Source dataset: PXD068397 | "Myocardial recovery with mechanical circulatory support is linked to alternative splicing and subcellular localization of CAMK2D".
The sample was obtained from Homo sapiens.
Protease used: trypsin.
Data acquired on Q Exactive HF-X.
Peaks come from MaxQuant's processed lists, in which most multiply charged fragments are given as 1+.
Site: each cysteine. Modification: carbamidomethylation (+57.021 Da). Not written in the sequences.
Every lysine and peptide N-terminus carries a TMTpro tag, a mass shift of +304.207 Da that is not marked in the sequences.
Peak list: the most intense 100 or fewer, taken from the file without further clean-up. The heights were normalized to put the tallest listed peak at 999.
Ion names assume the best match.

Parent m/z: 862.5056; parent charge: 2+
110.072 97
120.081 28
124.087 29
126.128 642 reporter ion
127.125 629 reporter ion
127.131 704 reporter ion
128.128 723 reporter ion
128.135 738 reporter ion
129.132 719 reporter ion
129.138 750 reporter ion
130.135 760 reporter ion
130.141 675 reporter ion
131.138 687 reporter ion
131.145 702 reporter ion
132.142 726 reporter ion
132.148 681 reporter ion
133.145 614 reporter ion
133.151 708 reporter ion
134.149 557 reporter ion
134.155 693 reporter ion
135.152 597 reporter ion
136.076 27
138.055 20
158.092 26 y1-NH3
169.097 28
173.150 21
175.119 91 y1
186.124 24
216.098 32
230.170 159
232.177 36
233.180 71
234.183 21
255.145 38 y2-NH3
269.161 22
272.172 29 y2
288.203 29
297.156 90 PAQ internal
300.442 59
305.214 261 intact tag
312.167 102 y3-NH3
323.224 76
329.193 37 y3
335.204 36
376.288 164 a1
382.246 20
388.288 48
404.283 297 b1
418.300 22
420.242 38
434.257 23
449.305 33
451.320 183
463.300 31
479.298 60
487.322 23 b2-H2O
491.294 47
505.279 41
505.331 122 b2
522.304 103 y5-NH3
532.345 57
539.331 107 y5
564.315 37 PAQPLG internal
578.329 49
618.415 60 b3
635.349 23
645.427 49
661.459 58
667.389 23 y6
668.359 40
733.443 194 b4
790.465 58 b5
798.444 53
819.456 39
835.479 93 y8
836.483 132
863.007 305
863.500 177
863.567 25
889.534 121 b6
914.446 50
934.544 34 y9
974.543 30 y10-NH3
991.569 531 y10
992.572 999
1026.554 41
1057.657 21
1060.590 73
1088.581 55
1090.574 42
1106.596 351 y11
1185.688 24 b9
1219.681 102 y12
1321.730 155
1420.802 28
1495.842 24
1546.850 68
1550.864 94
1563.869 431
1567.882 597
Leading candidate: VTLN(deam)GVPAQPLGPR
Confidence in the match: high, 99%
Next best: none
Elemental formula: C71[13C]7H131N19[15N]2O22 | Theoretical neutral mass: 1722.9953 Da | Precursor error: +0.8 ppm | Intensity explained: 75% | Protein: Intercellular adhesion molecule 1 (ICAM1, P05362) | Observed mass: 1722.997 Da | Order not shown by the fragments: P7-A8, P10-L11